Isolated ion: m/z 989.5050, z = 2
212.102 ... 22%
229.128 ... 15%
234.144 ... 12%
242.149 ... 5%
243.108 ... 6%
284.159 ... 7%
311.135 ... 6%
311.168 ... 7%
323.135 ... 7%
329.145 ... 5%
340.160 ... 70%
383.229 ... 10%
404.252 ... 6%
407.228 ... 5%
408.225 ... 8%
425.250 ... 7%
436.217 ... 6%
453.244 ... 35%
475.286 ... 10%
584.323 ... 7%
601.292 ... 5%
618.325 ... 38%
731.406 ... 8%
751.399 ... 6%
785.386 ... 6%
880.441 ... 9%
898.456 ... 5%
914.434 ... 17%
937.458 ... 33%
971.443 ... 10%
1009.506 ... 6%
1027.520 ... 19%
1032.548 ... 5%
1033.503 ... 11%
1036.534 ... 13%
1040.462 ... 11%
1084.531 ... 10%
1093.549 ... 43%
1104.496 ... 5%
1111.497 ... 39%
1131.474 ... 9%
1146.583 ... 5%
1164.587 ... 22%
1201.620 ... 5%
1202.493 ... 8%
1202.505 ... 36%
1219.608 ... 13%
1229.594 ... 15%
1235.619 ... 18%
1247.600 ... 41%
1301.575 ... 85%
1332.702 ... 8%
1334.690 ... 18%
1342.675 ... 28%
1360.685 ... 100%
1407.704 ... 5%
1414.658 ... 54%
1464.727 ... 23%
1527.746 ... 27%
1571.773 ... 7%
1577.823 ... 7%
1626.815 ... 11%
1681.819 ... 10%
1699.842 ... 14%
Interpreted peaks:
407.23	y3
618.33	y5
731.41	y6
329.15	b3
914.43	b8
1027.52	b9
1084.53	b10
1247.60	b11
1360.69	b12
1571.77	b14
1699.84	b15
601.29	y5-NH3
311.14	b3-H2O
1009.51	b9-H2O
1229.59	b11-H2O
1342.68	b12-H2O
1681.82	b15-H2O
898.46	b16-NH3++
1219.61	a11
340.16	int(PNQ)
453.24	int(LPNQ)
ID: EAQTSFLHLGYLPNQLF (prob. 0.99)
Calculated monoisotopic mass: 1976.9996 Da
Mass error: -2.1 ppm
Share of listed intensity explained: 41%
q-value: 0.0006
Source protein: ATP-dependent RNA helicase DDX1 (Ddx1, Q91VR5)
Position in protein: 721-737
Termini: one end was not made by the enzyme
Residues the ladder does not order: E1-Q3, T4-H8, P13-N14, L16-F17

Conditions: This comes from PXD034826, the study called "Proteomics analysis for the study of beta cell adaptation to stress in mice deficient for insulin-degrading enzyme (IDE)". Organism(s): Mus musculus. The sample: strain: NOD; material: pancreatic islets. The proteins had been digested by trypsin. Mass spectrometer: timsTOF. Note that fragments of known charge are reported as if singly charged.